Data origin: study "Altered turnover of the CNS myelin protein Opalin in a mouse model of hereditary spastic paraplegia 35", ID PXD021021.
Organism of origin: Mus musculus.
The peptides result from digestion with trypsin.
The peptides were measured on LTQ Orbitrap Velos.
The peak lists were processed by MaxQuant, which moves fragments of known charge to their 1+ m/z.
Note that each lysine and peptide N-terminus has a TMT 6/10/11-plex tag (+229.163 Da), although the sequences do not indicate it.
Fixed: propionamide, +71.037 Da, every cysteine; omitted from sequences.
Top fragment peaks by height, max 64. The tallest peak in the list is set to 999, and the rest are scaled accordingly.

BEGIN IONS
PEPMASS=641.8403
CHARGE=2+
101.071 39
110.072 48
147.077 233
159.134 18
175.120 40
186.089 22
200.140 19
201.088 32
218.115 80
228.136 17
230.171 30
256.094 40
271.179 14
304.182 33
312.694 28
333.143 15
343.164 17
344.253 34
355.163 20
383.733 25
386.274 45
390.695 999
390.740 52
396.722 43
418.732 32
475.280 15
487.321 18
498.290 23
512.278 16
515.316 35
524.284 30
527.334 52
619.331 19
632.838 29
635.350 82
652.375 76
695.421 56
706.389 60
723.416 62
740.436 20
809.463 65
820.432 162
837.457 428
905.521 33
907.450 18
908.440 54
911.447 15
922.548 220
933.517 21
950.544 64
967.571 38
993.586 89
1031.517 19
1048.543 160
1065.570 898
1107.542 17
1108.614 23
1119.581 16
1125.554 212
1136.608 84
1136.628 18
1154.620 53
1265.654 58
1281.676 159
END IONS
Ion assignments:
  101.071 immonium Q
  110.072 immonium H
  147.077 y1
  186.089 int. AN
  200.140 int. NI-CO
  201.088 y2-NH3
  218.115 y2
  228.136 int. NI
  230.171 tag ion
  333.143 y3
  343.164 int. NID
  386.274 b1
  487.321 a2
  498.290 b2-NH3
  515.316 b2
  524.284 b7-H2O++
  632.838 precursor-H2O++
  635.350 b3-NH3
  652.375 b3
  695.421 a4
  706.389 b4-NH3
  723.416 b4
  809.463 a5
  820.432 b5-NH3
  837.457 b5
  922.548 a6
  933.517 b6-NH3
  950.544 b6
  1048.543 b7-NH3
  1065.570 b7
  1108.614 a8
  1119.581 b8-NH3
  1136.608 b8
Rank 1: REHANIDAQ
Confidence in the match: very high
Modifications: only the fixed ones
Elemental formula: C50[13C]4H88N17[15N]O18
Error: +2.5 ppm
Matched intensity: 58%
Protein match: NAD-dependent protein deacetylase sirtuin-2 (Sirt2, Q8VDQ8)
Taxon: Mus musculus
Neutral mass: 1281.666 Da
Cleavage: one end was not made by the enzyme
Order taken from the database: none